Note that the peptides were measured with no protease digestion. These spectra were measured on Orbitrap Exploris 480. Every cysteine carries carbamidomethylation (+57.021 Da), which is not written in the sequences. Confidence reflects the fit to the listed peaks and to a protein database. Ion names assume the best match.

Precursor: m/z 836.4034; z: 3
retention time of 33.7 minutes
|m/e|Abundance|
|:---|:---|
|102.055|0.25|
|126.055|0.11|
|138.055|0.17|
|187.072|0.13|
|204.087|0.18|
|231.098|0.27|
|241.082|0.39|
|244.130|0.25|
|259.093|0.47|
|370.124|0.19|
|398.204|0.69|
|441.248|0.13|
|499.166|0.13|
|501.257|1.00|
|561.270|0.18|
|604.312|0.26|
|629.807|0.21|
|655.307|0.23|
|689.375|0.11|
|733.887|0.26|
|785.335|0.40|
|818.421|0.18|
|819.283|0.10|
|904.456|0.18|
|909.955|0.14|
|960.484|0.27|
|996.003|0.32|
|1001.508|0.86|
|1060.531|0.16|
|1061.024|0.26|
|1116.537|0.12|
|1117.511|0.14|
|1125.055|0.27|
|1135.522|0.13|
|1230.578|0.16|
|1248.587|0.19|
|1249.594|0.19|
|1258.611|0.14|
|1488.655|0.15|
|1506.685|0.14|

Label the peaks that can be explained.
244.130 = y2 +PQ | 398.204 = y4 +PG | 561.270 = y5 +Y | 904.456 = y8 +SQK | 1001.508 = y9 +P | 501.257 = y9++ | 733.887 = y14++ | 909.955 = y17++ +NTH | 960.484 = y18++ +T | 996.003 = y19++ +A | 1060.531 = y20++ +E | 1125.055 = y21++ +E | 259.093 = b2 +EE | 1506.685 = b14 | 1116.537 = y21-NH3++ | 241.082 = b2-H2O | 370.124 = b3-H2O | 499.166 = b4-H2O | 1488.655 = b14-H2O | 102.055 = a1 | 231.098 = a2 | 441.248 = int(PSQK) | 604.312 = int(PSQKY) | 1061.024 = y20++ isotope

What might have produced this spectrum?
EEEEATNTHPPASLPSQKYPGPQ
Conf.: secure, 99%